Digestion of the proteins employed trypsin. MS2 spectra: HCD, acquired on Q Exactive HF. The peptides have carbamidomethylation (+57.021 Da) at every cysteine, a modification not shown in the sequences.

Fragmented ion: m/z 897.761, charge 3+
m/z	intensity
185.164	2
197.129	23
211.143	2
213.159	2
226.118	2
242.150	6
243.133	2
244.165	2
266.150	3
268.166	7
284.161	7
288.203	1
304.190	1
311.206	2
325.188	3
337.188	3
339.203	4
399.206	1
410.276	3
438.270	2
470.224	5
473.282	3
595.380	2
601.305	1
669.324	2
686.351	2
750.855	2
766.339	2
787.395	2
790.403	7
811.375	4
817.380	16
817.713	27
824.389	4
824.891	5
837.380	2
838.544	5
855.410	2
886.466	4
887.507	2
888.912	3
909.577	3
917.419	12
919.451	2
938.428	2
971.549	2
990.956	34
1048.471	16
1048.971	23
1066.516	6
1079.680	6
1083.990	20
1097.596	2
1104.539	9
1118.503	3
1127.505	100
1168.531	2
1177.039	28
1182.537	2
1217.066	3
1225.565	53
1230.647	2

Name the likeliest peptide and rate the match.
1) AGLPVSADFGEFYRDFEWMGLQR (0.99)

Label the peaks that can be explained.
197.129	internal PV
211.143	internal LP
242.150	b3
266.150	internal PVS-18
268.166	internal GLP
284.161	internal PVS
311.206	a4
339.203	b4
410.276	a5
438.270	b5
470.224	internal PVSAD
473.282	y4
669.324	y10^2+
750.855	y11^2+
790.403	y6
817.380	y20^3+
817.713	y20^3+ iso1
824.389	y12^2+
824.891	y12^2+ iso1
888.912	y13^2+
917.419	y14^2+
919.451	y7
990.956	y15^2+
1048.471	y16^2+
1048.971	y16^2+ iso1
1066.516	y8
1083.990	y17^2+
1118.503	y18-18^2+
1127.505	y18^2+
1168.531	y19-17^2+
1177.039	y19^2+
1225.565	y20^2+